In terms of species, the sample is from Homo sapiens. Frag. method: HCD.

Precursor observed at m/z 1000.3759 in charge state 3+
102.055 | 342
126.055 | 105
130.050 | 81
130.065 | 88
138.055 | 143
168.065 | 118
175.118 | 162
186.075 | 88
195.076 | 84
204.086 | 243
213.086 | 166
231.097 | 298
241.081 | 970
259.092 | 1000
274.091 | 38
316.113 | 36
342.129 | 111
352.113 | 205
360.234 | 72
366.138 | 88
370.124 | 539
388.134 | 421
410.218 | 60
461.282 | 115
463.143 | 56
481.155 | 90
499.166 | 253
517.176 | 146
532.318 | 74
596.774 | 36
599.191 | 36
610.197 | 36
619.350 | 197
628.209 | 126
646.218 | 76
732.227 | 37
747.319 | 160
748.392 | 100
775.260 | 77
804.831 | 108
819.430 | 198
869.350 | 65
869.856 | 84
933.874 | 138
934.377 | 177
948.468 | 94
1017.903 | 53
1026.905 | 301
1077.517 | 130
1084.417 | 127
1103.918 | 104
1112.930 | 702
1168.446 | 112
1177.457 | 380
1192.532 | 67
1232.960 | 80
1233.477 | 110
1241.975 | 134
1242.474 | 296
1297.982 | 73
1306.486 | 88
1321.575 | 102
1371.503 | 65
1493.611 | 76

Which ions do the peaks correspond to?
175.12 -> y1 +R; 360.23 -> y3 +GK; 461.28 -> y4 +T; 532.32 -> y5 +A; 619.35 -> y6 +S; 748.39 -> y7 +E; 819.43 -> y8 +A; 410.22 -> y8++; 948.47 -> y9 +E; 1077.52 -> y10 +E; 1192.53 -> y11 +D; 596.77 -> y11++; 1321.58 -> y12 +E; 747.32 -> y14++ +GD; 804.83 -> y15++ +D; 869.35 -> y16++ +E; 933.87 -> y17++ +E; 1026.91 -> y19++ +GE; 1084.42 -> y20++ +D; 1112.93 -> y21++ +G; 1177.46 -> y22++ +E; 1241.98 -> y23++ +E; 1306.49 -> y24++ +E; 259.09 -> b2 +EE; 388.13 -> b3 +E; 517.18 -> b4 +E; 646.22 -> b5 +E; 775.26 -> b6 +E; 1017.90 -> y19-H2O++; 1103.92 -> y21-H2O++; 1168.45 -> y22-H2O++; 1232.96 -> y23-H2O++; 1297.98 -> y24-NH3++; 241.08 -> b2-H2O; 370.12 -> b3-H2O; 499.17 -> b4-H2O; 628.21 -> b5-H2O; 102.06 -> a1; 231.10 -> a2; 316.11 -> internal EEG; 869.86 -> y16++ isotope; 934.38 -> y17++ isotope; 1242.47 -> y23++ isotope

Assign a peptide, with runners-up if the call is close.
1. EEEEEEGDGEEEDGDEDEEAESATGKR (prob. 99%)

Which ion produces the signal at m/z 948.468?
m/z 948.468 is due to y9, that is, the last 9 residues (EAESATGKR), charge 1+.

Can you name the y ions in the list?
y1, y3, y4, y5, y6, y7, y8, y9, y10, y11, y12, y14, y15, y16, y17, y19, y20, y21, y22, y23 and y24.